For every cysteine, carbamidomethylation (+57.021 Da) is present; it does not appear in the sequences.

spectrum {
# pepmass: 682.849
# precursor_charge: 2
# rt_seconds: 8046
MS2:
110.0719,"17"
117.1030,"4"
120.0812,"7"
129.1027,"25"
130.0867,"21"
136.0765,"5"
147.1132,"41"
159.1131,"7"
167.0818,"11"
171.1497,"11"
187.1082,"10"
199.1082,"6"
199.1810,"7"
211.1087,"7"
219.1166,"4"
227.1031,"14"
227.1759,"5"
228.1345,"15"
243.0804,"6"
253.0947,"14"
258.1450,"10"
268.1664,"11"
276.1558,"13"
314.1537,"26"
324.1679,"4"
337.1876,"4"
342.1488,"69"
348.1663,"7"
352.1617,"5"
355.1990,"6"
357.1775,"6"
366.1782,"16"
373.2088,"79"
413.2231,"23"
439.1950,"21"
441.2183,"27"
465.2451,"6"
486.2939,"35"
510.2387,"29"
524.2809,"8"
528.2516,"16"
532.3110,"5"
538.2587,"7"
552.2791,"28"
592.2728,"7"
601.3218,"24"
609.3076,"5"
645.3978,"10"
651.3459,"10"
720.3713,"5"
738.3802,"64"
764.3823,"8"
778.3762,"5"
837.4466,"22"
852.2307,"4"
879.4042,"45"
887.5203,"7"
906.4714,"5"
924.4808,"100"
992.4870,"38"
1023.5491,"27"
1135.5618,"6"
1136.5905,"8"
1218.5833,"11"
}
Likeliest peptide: [Gln->pyro-Glu]-QMVVSVHDLPEK
Conf.: confident
Share of listed intensity explained: 81%
Bond coverage: 10 of 11
From protein: Cytoplasmic dynein 2 intermediate chain 1 (DYNC2I1, Q8WVS4)
Residues: 655-666
Order not fixed by the main ion series: Q1-M2
Labelled peaks: 110.0719 imm H, 129.1027 y1-H2O, 130.0867 y1-NH3, 147.1132 y1, 159.1131 int VS-CO, 187.1082 int VS, 199.1082 int PE-CO, 227.1031 int PE, 243.0804 b2, 253.0947 int HD, 258.1450 y2-H2O, 276.1558 y2, 314.1537 a3, 324.1679 int SVH, 342.1488 b3, 352.1617 int VHD, 355.1990 y3-H2O, 366.1782 int HDL, 373.2088 y3, 413.2231 a4, 439.1950 int SVHD, 441.2183 b4, 465.2451 int VHDL, 486.2939 y4, 510.2387 b5-H2O, 528.2516 b5, 601.3218 y5, 609.3076 b6-H2O, 720.3713 y6-H2O, 738.3802 y6, 764.3823 b7, 837.4466 y7, 879.4042 b8, 906.4714 y8-H2O, 924.4808 y8, 992.4870 b9, 1023.5491 y9, 1218.5833 b11

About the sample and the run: Sample organism: Homo sapiens. The sample: strain: HEK293T; material: cells; method: Q Exactive, data-dependent MS/MS. Digestion: trypsin. Fragmentation type: HCD.